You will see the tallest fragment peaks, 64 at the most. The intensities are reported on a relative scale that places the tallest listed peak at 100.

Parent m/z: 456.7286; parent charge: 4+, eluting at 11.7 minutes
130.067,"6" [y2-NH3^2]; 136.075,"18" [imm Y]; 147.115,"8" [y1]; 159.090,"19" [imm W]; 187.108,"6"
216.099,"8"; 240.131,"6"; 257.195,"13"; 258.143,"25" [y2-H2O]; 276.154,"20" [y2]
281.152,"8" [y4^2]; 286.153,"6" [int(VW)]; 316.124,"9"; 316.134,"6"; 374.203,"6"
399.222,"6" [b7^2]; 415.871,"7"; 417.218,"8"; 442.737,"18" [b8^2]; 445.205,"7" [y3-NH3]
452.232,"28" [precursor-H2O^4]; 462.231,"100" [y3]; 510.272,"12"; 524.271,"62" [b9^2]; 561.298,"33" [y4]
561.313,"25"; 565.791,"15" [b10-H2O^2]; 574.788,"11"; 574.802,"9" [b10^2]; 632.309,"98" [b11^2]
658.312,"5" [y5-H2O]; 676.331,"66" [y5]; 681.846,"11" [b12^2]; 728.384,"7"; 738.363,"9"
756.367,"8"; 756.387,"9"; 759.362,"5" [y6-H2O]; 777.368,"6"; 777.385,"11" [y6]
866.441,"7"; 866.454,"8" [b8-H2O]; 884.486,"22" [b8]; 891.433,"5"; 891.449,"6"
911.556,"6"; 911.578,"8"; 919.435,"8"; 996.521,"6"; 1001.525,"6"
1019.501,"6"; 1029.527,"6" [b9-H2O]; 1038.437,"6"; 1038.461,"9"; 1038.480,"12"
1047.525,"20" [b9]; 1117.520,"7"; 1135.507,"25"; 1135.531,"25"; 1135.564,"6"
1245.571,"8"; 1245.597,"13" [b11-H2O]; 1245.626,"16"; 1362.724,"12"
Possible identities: {"KPWGRTASYTDVWEK": 0.99}
Calculated monoisotopic mass: 1822.9002 Da; Mass error: -8.2 ppm; Bond coverage: 8 of 14; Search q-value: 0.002; From protein: Glycosyltransferase 8 domain-containing protein 1 (GLT8D1, Q68CQ7); Position in protein: 334-348; Species: Homo sapiens; Observed mass: 1822.885 Da; Stretches of unproven order: K1-A7

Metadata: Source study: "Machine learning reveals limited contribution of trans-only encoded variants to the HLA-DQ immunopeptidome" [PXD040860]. Sample species: Homo sapiens. Sample conditions: run type: fraction series; strain: IHW09004; material: HLA-homozygous B lymphoblastoid cells; medium: RPMI with 15% fetal bovine serum and sodium pyruvate; extract: HLA-DQ-bound peptides (SPVL3 antibody affinity eluate); fraction: RP-HPLC fraction 20. Data were acquired on peptides that had not been treated with a protease. Spectrometer: TripleTOF 5600.